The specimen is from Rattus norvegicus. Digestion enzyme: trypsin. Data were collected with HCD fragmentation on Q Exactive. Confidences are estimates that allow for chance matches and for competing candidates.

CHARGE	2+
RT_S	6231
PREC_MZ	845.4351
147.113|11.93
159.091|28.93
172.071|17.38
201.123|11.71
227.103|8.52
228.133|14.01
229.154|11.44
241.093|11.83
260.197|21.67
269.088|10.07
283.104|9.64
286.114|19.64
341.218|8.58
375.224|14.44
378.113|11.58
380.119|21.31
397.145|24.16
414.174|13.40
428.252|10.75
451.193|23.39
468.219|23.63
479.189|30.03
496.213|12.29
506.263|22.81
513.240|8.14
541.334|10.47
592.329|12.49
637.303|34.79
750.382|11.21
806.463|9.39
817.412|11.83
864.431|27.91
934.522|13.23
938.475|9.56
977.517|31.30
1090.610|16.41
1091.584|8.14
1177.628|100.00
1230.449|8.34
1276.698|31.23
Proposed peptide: GGGNQVSLLNIMMDLK
Assignment confidence: 0.99
Modifications: none
Monoisotopic mass: 1688.8590 Da
Explained intensity: 66%
Cleavages seen: 13 of 15
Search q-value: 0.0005
Stretches of unproven order: none
Assignments: y1 (147.113) | y2 (260.197) | y3 (375.224) | y4 (506.263) | y5 (637.303) | y6 (750.382) | y7 (864.431) | y8 (977.517) | y9 (1090.610) | y10 (1177.628) | y11 (1276.698) | b3 (172.071) | b4 (286.114) | b5 (414.174) | b6 (513.240) | b4-NH3 (269.088) | b5-NH3 (397.145) | b6-NH3 (496.213) | SL internal (201.123) | QV internal (228.133) | LLN internal (341.218) | MMD internal (378.113) | QVSL internal (428.252)